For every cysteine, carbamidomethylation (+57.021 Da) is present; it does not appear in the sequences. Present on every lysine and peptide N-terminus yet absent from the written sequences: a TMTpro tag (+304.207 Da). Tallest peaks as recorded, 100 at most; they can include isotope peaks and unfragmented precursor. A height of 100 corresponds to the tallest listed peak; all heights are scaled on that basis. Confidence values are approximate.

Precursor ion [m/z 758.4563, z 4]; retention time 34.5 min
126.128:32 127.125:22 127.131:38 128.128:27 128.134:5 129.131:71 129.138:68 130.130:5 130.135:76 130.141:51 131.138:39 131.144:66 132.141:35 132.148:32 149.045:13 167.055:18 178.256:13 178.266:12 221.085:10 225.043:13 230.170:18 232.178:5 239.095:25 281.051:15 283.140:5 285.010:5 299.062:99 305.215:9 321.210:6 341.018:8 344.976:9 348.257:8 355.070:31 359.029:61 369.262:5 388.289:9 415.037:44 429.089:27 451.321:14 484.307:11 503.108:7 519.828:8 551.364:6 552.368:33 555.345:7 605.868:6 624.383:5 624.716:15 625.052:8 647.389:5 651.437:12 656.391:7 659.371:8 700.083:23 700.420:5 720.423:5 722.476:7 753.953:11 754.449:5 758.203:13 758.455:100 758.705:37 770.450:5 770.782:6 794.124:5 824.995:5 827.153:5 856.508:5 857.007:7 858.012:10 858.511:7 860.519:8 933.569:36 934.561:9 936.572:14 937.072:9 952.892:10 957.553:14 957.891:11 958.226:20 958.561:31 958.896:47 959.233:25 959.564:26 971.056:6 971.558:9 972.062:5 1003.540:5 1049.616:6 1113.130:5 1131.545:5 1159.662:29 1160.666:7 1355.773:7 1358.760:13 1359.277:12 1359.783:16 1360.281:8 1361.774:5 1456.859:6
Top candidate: KTEAATTAGKPEPNAVTK
Probability correct: 0.99
Competing matches: n/a
Modified residues: only the fixed ones
Elemental formula: C109[13C]28H232N26[15N]8O40
Explained intensity: 56%
Cleavages seen: 14 of 17
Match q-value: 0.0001
Order not shown by the fragments: T2-E3, P11-E12, P13-N14
Ions assigned: parent(4+) at 758.46, reporter ion at 130.14, reporter ion at 129.13, reporter ion at 129.14, reporter ion at 131.14, reporter ion at 130.14, reporter ion at 131.14, reporter ion at 127.13, parent(4+) isotope at 758.71, y6 at 933.57, reporter ion at 132.14, y2 at 552.37, reporter ion at 126.13, reporter ion at 132.15, y8 at 1159.66, reporter ion at 128.13, b12(3+) at 700.08, reporter ion at 127.13, b10(3+) at 624.72, b10(2+) at 936.57, y1 at 451.32, y3 at 651.44, b3(2+) at 484.31, parent-H2O(4+) at 753.95, intact tag at 305.22, b10(2+) isotope at 937.07, b4(2+) at 519.83, b10(3+) isotope at 625.05, y11(2+) at 860.52, b5(2+) at 555.35, y4 at 722.48, y8 isotope at 1160.67, b7(2+) at 656.39, b6(2+) at 605.87, b14(3+) isotope at 770.78, b12(2+) at 1049.62, y10(2+) at 825.00, b12(3+) isotope at 700.42, b9(2+) at 720.42, int. PNA at 283.14, reporter ion at 128.13, b14(3+) at 770.45, b16(3+) at 827.15, b15(3+) at 794.12, b1(2+) at 369.26, reporter ion at 130.13, b7-H2O(2+) at 647.39

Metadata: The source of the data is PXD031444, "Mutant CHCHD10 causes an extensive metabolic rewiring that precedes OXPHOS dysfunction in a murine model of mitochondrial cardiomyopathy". Species: Mus musculus. Sample details: material: heart. The proteins underwent trypsin digestion. Acquisition details: instrument Orbitrap Fusion Lumos, fragmentation HCD.